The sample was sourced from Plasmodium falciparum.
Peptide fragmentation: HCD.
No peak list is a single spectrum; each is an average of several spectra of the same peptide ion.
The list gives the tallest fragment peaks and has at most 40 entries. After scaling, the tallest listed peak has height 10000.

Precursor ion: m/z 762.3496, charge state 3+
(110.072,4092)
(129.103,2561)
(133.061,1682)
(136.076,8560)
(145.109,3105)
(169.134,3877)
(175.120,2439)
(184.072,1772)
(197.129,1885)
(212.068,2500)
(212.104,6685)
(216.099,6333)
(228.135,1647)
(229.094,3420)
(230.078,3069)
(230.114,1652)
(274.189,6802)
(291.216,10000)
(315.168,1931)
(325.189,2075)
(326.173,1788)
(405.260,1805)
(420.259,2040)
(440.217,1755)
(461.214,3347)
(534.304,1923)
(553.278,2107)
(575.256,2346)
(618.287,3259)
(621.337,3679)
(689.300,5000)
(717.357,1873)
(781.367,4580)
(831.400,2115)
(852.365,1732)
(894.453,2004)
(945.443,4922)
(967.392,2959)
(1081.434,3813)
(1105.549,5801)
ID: (itraq4)-SNDNNYDNVPNIC(cam)SNEK(itraq4)
Estimated probability: 99%
Not ruled out: none
Elemental formula: C87[13C]6H145N27[15N]2O36S
Calculated mass: 2284.0270 Da
Matched intensity: 69%
Fragment ions:
* 136.076 = imm(Y)
* 145.109 = intact tag
* 169.134 = int(VP-CO)
* 197.129 = int(VP)
* 212.104 = int(PN)
* 228.135 = int(NI)
* 229.094 = int(NN)
* 230.078 = int(ND)
* 274.189 = y(1)-NH3
* 291.216 = y(1)
* 325.189 = int(PNI)
* 420.259 = y(2)
* 461.214 = b(3)
* 534.304 = y(3)
* 553.278 = y(8)(2+)
* 575.256 = b(4)
* 621.337 = y(4)
* 689.300 = b(5)
* 781.367 = y(5)
* 852.365 = b(6)
* 894.453 = y(6)
* 967.392 = b(7)
* 1081.434 = b(8)
* 1105.549 = y(8)